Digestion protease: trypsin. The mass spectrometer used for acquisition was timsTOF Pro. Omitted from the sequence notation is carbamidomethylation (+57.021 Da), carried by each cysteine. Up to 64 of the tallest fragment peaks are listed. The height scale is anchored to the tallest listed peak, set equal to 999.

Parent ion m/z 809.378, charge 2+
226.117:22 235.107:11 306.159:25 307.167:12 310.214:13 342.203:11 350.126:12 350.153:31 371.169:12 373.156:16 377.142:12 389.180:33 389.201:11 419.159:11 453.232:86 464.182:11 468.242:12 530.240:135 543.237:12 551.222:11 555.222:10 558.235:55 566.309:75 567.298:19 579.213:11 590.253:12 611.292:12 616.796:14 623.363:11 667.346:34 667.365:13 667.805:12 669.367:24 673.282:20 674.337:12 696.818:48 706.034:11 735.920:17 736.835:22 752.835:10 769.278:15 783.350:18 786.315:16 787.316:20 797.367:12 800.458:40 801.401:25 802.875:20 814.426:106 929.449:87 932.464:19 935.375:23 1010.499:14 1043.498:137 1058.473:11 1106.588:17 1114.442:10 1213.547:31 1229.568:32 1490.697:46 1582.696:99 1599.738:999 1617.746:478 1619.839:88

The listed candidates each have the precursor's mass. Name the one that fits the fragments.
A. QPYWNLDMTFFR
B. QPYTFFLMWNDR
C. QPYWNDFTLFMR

C, peptide QPYWNDFTLFMR. Compare the matched b and y ions: 6 for A, 4 for B and 11 for C.

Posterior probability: 99%
Assigned peaks: 226.117 [b2], 306.159 [y2], 371.169 [b3-H2O], 377.142 [internal NDF], 389.180 [b3], 453.232 [y3], 558.235 [b4-NH3], 566.309 [y4], 579.213 [internal YWND], 667.365 [y5], 696.818 [y10 2+], 736.835 [y11-NH3 2+], 786.315 [b6-H2O], 787.316 [b6-NH3], 814.426 [y6], 929.449 [y7], 1043.498 [y8], 1229.568 [y9], 1617.746 [p]